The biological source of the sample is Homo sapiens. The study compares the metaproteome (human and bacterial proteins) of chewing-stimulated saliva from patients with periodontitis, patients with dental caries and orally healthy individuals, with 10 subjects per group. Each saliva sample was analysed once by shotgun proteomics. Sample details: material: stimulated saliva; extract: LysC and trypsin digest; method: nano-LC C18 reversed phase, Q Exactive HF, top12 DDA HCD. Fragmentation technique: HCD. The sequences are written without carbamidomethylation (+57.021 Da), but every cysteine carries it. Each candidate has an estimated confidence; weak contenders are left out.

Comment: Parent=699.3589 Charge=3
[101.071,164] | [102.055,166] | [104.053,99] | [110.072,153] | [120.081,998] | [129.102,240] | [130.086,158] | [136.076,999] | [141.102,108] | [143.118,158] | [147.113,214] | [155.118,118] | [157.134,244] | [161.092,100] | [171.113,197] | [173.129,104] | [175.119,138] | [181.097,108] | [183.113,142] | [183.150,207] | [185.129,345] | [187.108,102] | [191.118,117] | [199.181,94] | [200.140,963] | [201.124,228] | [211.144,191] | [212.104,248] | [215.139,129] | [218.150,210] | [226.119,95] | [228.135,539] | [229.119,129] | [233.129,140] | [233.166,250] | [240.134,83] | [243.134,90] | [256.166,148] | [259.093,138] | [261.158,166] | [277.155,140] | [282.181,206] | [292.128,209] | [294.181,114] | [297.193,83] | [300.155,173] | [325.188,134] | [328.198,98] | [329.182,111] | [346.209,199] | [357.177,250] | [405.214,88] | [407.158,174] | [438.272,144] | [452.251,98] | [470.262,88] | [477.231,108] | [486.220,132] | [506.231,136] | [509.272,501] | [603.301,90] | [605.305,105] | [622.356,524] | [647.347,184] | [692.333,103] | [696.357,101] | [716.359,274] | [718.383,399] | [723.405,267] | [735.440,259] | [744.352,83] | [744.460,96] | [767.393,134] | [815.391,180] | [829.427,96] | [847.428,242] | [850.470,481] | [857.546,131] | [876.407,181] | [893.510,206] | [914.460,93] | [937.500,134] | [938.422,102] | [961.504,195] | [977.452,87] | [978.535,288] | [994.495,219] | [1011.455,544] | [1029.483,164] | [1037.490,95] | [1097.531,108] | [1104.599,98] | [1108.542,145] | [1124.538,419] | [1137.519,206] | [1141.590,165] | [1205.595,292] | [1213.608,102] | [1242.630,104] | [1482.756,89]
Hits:
1. NLEEPLASTYQDILYQAK, probability 99%
Modifications: none | Elemental formula: C94H146N22O32 | Theoretical neutral mass: 2095.0474 Da | Matched intensity: 40% | Backbone bonds with an ion: 15 of 17 | From protein: Ras GTPase-activating-like protein IQGAP1 (IQGAP1, P46940) | Taxon: Homo sapiens | Measured neutral mass: 2095.055 Da
Fragment ions: {"Q immonium": 101.071, "E immonium": 102.055, "y1-H2O": 129.102, "y1-NH3": 130.086, "Y immonium": 136.076, "y1": 147.113, "a2": 200.140, "y2-NH3": 201.124, "y2": 218.150, "b2": 228.135, "int PLA": 282.181, "y3-H2O": 328.198, "a3": 329.182, "y3": 346.209, "b3": 357.177, "int LYQ": 405.214, "int YQD": 407.158, "int QDIL": 470.262, "b4": 486.220, "y4": 509.272, "y5": 622.356, "b6": 696.357, "y6": 735.440, "b7": 767.393, "y7": 850.470, "y8-NH3": 961.504, "y8": 978.535, "y9": 1141.590, "y10": 1242.630}